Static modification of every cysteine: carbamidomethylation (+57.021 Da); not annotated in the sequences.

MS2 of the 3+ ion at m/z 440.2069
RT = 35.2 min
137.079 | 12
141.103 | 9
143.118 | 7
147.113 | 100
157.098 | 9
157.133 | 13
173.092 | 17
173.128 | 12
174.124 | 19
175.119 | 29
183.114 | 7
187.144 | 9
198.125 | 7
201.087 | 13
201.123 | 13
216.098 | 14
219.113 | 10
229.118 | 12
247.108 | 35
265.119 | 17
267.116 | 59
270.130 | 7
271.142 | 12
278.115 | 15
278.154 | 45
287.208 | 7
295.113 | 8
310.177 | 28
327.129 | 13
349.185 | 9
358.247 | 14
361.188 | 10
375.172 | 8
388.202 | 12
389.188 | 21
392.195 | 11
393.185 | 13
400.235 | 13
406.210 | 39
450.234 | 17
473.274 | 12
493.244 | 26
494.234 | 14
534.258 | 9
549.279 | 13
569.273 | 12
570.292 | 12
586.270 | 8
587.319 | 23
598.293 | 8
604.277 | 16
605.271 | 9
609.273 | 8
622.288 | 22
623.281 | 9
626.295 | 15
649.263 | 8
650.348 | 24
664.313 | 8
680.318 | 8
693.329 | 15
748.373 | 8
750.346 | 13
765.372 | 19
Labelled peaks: y1+ +K (147.11); y2+ +M (278.15); y3+ +N (392.20); y4+ +T (493.24); y5+ +E (622.29); y6+ +A (693.33); y7+ +G (750.35); b3+ +KYN (406.21); b4+ +Y (569.27); b5+ +G (626.30); y3-NH3+ (375.17); y5-H2O+ (604.28); b3-H2O+ (388.20); b5-NH3+ (609.27)
Candidate: KYNYGAETNMK
Posterior probability: 99%
Calculated monoisotopic mass: 1317.6023 Da
Error: -2.6 ppm
Intensity explained: 33%
Backbone bonds with an ion: 8 of 10
Source protein: Egg-specific protein (693022, Q17219)

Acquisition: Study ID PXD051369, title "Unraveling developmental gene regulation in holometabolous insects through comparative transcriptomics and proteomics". organism=Bombyx mori. Experimental condition: material: whole animal; time: egg, freshly laid (white); stage: egg. Protease: trypsin. Spectra from Orbitrap Exploris 480, fragmentation method HCD.